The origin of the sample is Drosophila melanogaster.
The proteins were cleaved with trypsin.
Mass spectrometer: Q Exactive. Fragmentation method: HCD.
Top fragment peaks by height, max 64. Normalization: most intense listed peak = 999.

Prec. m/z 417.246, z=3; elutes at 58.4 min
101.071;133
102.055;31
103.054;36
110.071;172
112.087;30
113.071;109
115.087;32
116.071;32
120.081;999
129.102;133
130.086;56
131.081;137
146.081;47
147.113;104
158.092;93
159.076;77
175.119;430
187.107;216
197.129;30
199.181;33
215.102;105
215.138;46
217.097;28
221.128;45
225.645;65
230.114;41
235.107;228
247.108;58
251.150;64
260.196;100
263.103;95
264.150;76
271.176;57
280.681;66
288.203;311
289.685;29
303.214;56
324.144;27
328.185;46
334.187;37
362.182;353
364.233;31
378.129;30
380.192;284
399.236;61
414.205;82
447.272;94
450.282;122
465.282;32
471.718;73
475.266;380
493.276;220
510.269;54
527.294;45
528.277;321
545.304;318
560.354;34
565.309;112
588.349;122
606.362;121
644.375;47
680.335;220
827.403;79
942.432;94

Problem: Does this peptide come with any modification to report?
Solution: Negative.

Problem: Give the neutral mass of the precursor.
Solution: Neutral mass: 1248.716 Da; formula: (m/z − 1.00728) × 3.

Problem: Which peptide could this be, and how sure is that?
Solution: EIHLLVQELR
P(correct): 0.99

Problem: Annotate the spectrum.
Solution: 175.12 [y1] | 288.20 [y2] | 545.30 [y4] | 644.38 [y5] | 380.19 [b3] | 493.28 [b4] | 606.36 [b5] | 158.09 [y1-NH3] | 271.18 [y2-NH3] | 399.24 [y3-H2O] | 527.29 [y4-H2O] | 528.28 [y4-NH3] | 264.15 [y4-H2O++] | 362.18 [b3-H2O] | 475.27 [b4-H2O] | 588.35 [b5-H2O] | 102.06 [a1] | 215.14 [a2] | 465.28 [a4] | 251.15 [internal-IH] | 364.23 [internal-IHL] | 101.07 [Q immonium] | 110.07 [H immonium] | 112.09 [R-NH3 immonium]

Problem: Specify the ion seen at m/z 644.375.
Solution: For m/z 644.375, the assignment is y5: the last 5 residues (VQELR), charge 1+.